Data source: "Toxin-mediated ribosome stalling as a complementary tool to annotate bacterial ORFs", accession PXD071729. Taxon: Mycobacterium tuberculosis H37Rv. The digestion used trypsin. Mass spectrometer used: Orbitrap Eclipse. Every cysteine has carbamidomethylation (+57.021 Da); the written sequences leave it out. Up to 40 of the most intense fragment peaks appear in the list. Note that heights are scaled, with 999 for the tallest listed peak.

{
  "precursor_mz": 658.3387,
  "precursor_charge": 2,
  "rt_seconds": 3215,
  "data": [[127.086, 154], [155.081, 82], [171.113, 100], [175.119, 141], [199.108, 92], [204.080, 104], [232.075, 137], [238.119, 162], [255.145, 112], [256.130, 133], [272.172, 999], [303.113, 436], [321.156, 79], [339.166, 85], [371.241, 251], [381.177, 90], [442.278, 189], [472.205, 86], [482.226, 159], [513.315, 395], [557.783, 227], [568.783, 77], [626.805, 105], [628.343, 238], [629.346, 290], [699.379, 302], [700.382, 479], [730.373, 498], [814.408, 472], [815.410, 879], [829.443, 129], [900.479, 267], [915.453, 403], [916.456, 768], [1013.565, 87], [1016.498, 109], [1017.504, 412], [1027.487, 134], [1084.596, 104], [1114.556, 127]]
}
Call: CAAIAVPSNGVEK, probability 90%
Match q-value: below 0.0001; Protein's organism: Mycobacterium tuberculosis; Precursor neutral mass: 1314.663 Da; Residues whose order the peaks leave open: C1-A2, P7-K13
Peak assignments: y7 (730.373); y8 (829.443); y9 (900.479); y10 (1013.565); y11 (1084.596); b2 (232.075); b3 (303.113); a2 (204.080)